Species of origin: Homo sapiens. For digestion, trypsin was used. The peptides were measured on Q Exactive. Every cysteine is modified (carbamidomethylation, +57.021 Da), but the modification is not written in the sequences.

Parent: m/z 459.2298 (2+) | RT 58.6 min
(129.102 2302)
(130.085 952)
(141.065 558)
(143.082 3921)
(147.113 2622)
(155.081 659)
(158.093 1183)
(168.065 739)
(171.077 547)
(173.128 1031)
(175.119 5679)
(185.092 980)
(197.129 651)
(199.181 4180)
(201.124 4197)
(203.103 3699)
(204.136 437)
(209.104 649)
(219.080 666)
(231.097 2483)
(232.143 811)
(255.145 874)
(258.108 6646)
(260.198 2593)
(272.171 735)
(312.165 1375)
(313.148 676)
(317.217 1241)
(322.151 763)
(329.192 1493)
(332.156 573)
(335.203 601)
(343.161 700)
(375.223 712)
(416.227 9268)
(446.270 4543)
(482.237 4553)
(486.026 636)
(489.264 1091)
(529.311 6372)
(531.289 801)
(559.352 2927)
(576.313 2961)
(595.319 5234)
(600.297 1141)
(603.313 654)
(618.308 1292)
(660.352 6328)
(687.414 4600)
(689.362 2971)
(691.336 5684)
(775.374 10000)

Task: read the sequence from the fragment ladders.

The precursor at m/z 459.2298, charge 2+, has a neutral mass of 916.445 Da.

Reading the y ions from the C-terminus, with water plus a proton (19.018) as the start:
y1 175.119: +156.101 = R
y2 272.171: +97.052 = P
y3 329.192: +57.021 = G
y4 416.227: +87.035 = S
y5 529.311: +113.084 = L/I
y6 660.352: +131.041 = M
y7 775.374: +115.022 = D
From the last y ion to the whole peptide (MH+): 142.08 = a gap consistent with A + A

b ions, from the N-terminus, starting at a proton (1.007):
b2 143.082: +142.075 = a gap consistent with A + A
b3 258.108: +115.026 = D

Sequence with mass gaps: [gap 142.075]DMLSGPR. L is written for L/I.

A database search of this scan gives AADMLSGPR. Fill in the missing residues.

AA weighs 142.074, for the gap of 142.075.
The peptide's calculated mass is 916.444 Da.

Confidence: near certain
Peaks accounted for:
143.082: b2
155.081: internal-GP
158.093: y1-NH3
173.128: internal-LS-CO
175.119: y1
201.124: internal-LS
255.145: y2-NH3
258.108: b3
272.171: y2
312.165: y3-NH3
329.192: y3
416.227: y4
529.311: y5
660.352: y6
775.374: y7